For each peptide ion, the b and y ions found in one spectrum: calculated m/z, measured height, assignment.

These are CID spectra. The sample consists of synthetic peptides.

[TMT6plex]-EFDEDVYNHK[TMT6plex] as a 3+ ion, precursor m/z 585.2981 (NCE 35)
	[257.17, 17] "y2 2+"
	[314.19, 20] "y3 2+"
	[359.21, 3] "b1"
	[376.28, 43] "y1"
	[395.72, 20] "y4 2+"
	[445.26, 100] "y5 2+"
	[502.77, 9] "y6 2+"
	[506.28, 3] "b2"
	[513.33, 39] "y2"
	[567.29, 23] "y7 2+"
	[621.31, 22] "b3"
	[627.38, 22] "y3"
	[689.81, 20] "b9 2+"
	[698.34, 15] "y9 2+"
	[750.35, 7] "b4"
	[790.44, 12] "y4"
	[865.38, 75] "b5"
	[964.45, 33] "b6"
	[1127.51, 7] "b7"
	[1241.55, 11] "b8"

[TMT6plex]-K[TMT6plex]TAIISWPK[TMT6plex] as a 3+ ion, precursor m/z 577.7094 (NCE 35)
	[237.17, 4] "y2 2+"
	[330.21, 3] "y3 2+"
	[344.74, 3] "b2 2+"
	[376.28, 11] "y1"
	[380.26, 28] "b3 2+"
	[436.80, 43] "b4 2+"
	[473.33, 100] "y2"
	[493.34, 41] "b5 2+"
	[522.33, 2] "y7 2+"
	[536.86, 51] "b6 2+"
	[629.90, 35] "b7 2+"
	[659.41, 13] "y3"
	[746.44, 23] "y4"
	[759.51, 2] "b3"
	[859.52, 11] "y5"
	[872.60, 5] "b4"
	[972.61, 3] "y6"
	[985.68, 4] "b5"
	[1072.71, 5] "b6"
	[1258.79, 2] "b7"

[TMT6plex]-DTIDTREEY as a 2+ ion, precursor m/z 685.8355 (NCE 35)
	[345.20, 6] "b1"
	[446.24, 3] "b2"
	[466.26, 4] "b6 2+"
	[530.78, 5] "b7 2+"
	[559.33, 4] "b3"
	[595.30, 14] "b8 2+"
	[596.27, 5] "y4"
	[674.36, 93] "b4"
	[697.32, 100] "y5"
	[775.40, 2] "b5"
	[812.34, 2] "y6"
	[925.43, 1] "y7"
	[1026.47, 7] "y8"

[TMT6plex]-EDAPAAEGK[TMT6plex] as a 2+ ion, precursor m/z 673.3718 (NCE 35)
	[359.21, 12] "b1"
	[376.28, 12] "y1"
	[401.24, 2] "y6 2+"
	[433.30, 35] "y2"
	[474.24, 100] "b2"
	[545.28, 42] "b3"
	[562.34, 11] "y3"
	[633.38, 16] "y4"
	[642.33, 32] "b4"
	[704.41, 7] "y5"
	[713.37, 9] "b5"
	[784.40, 10] "b6"
	[801.47, 52] "y6"
	[872.50, 68] "y7"
	[913.45, 21] "b7"
	[970.47, 6] "b8"
	[987.53, 13] "y8"

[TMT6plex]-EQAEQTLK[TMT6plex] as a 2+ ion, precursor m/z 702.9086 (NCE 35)
	[359.21, 43] "b1"
	[359.74, 2] "y4 2+"
	[376.28, 100] "y1"
	[459.78, 7] "y6 2+"
	[487.27, 52] "b2"
	[489.36, 31] "y2"
	[558.31, 46] "b3"
	[590.41, 49] "y3"
	[687.35, 63] "b4"
	[718.47, 51] "y4"
	[815.41, 35] "b5"
	[847.51, 36] "y5"
	[916.46, 38] "b6"
	[918.55, 42] "y6"
	[1029.54, 53] "b7"
	[1046.60, 52] "y7"

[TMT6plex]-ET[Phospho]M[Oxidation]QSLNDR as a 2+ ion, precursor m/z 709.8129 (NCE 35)
	[290.15, 3] "y2"
	[302.66, 1] "y5 2+"
	[359.21, 20] "b1"
	[366.69, 4] "y6 2+"
	[404.19, 14] "y3"
	[440.20, 2] "y7 2+"
	[517.27, 18] "y4"
	[530.71, 5] "y8 2+"
	[540.23, 44] "b2"
	[604.30, 36] "y5"
	[687.26, 20] "b3"
	[732.36, 17] "y6"
	[815.32, 70] "b4"
	[879.40, 100] "y7"
	[902.35, 7] "b5"
	[1015.44, 6] "b6"
	[1060.41, 6] "y8"
	[1129.48, 9] "b7"
	[1244.51, 35] "b8"

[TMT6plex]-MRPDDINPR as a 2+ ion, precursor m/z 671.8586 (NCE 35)
	[272.17, 6] "y2"
	[361.21, 2] "b1"
	[365.18, 2] "y6 2+"
	[386.21, 2] "y3"
	[422.71, 2] "b5 2+"
	[491.76, 1] "y8 2+"
	[499.30, 100] "y4"
	[517.31, 10] "b2"
	[536.28, 5] "b7 2+"
	[584.80, 4] "b8 2+"
	[614.36, 39] "b3"
	[729.39, 38] "b4"
	[826.41, 17] "y7"
	[844.42, 78] "b5"
	[957.50, 2] "b6"
	[1071.55, 10] "b7"
	[1168.60, 2] "b8"